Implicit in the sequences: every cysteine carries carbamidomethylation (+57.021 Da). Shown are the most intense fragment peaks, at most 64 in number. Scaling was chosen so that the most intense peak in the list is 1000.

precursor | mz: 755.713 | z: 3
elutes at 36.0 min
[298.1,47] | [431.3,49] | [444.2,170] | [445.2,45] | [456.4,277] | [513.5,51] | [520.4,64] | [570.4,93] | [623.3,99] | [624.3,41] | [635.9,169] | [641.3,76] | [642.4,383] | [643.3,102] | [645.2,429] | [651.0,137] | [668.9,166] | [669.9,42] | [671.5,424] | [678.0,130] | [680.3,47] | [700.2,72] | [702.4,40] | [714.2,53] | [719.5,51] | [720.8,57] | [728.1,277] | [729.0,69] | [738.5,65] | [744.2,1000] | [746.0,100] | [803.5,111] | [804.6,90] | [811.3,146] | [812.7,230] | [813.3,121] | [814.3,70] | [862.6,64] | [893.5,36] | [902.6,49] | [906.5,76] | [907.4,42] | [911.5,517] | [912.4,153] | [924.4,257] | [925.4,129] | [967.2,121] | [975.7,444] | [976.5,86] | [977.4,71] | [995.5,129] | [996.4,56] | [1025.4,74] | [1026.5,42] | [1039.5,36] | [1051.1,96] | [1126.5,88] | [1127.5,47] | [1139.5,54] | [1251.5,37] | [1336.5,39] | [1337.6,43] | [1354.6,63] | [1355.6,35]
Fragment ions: 298.1 = b2-H2O, 444.2 = y4, 445.2 = y4 M+1, 456.4 = y9++, 513.5 = y10++, 570.4 = y11++, 623.3 = b5-H2O, 635.9 = y12++, 641.3 = b5, 642.4 = y6, 643.3 = y6 M+1, 668.9 = b12-H2O++, 671.5 = y13++, 678.0 = b12++, 680.3 = b6-H2O, 728.1 = y14++, 746.0 = b14-H2O++, 803.5 = b15-H2O++, 811.3 = b7, 813.3 = y16++, 862.6 = y17++, 906.5 = b8-H2O, 907.4 = b8-H2O M+1, 911.5 = y9, 912.4 = y9 M+1, 924.4 = b8, 925.4 = b8 M+1, 975.7 = y19++, 995.5 = b9, 996.4 = b9 M+1, 1025.4 = y10, 1026.5 = y10 M+1, 1051.1 = b20-H2O++, 1126.5 = b10, 1127.5 = b10 M+1, 1139.5 = y11, 1336.5 = b12-H2O, 1337.6 = b12-NH3, 1354.6 = b12, 1355.6 = b12 M+1
ID: EWPEVGLIAMNNPGDPTPSLK
Confidence: 99%
Mods: none
Calculated mass: 2264.1147 Da
Protein: Propanediol dehydratase (pduC, A0AAC9QSZ4)
Residues: 22-42
Species: Eubacterium limosum
Precursor neutral mass: 2264.117 Da
Order not fixed by the main ion series: E1-W2, P3-E4, G6-L7, P13-D15, P16-T17, P18-K21

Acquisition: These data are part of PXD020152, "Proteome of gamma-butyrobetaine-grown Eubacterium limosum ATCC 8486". Organism of origin: Eubacterium limosum. Sample conditions: strain: ATCC 8486; genome: CP019962.1; material: cells; treatment: gamma-butyrobetaine as growth substrate; dose: 50 mM; medium: defined anaerobic low salt medium. The protein sample was treated with trypsin for digestion. Data were collected on Orbitrap Fusion. MS2 resolution: low (0.5 m/z tolerance).